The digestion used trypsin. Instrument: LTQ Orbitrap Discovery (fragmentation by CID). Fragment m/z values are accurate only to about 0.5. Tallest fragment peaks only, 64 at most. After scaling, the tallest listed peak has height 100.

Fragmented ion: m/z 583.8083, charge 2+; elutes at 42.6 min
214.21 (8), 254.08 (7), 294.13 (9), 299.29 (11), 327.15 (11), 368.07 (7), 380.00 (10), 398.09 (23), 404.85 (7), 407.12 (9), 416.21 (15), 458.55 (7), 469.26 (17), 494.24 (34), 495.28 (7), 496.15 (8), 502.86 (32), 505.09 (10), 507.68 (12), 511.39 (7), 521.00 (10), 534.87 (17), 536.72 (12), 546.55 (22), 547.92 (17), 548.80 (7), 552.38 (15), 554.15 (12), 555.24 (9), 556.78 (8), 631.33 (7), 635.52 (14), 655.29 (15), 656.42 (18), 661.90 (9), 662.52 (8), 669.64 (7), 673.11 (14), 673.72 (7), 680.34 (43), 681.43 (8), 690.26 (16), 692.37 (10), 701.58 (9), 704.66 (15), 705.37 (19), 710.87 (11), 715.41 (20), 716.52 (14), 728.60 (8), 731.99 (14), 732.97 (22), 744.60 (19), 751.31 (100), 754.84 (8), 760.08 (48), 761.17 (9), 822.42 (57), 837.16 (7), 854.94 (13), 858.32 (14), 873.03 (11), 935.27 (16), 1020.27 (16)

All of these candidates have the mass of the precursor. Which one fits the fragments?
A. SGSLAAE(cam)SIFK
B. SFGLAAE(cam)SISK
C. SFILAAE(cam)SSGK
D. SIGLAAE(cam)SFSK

(A)
Compare the matched b and y ions: 13 for A, 3 for B, 2 for C and 1 for D.

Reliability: 90%
Fragment matches:
- y2, 294.13
- y3, 407.12
- y4, 494.24
- y5, 680.34
- y6, 751.31
- y7, 822.42
- y8, 935.27
- b5, 416.21
- b7, 673.11
- b8, 760.08
- b10, 1020.27
- y9-18^2, 502.86
- b3-18, 214.21
- b4-18, 327.15
- b5-18, 398.09
- b6-18, 469.26
- b7-18, 655.29
- y4 M+1, 495.28
- y5 M+1, 681.43
- b8 M+1, 761.17